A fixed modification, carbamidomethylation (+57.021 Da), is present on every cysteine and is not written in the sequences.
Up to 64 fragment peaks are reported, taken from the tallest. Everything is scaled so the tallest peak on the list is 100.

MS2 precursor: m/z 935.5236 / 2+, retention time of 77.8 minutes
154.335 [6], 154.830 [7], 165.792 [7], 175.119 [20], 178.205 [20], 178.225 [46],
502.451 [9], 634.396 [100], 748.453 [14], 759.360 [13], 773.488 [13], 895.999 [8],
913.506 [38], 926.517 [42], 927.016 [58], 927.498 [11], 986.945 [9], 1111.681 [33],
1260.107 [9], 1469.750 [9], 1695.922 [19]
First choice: GTSELDRPLQGTLTLLR - 0.90
PTMs: none
Chemical formula: C80H140N24O27
Matched intensity: 66%
Bonds covered: 6 of 16
From protein: Ubiquitin carboxyl-terminal hydrolase 43 (USP43, Q70EL4)
Taxon: Homo sapiens
Measured neutral mass: 1869.033 Da
Residues whose order the peaks leave open: G1-E4, L5-D6, P8-Q10, G11-T14
Peak identities: {"y1": 175.12, "y7": 773.49, "y10": 1111.68, "y11++": 634.40, "y13++": 748.45, "b7": 759.36, "b14": 1469.75, "b16": 1695.92, "precursor-H2O++": 926.52, "precursor-NH3++": 927.02}

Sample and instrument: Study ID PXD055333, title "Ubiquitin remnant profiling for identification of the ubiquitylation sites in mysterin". Species of origin: Homo sapiens. The digesting enzyme was trypsin. Instrument: Orbitrap Fusion Lumos, HCD.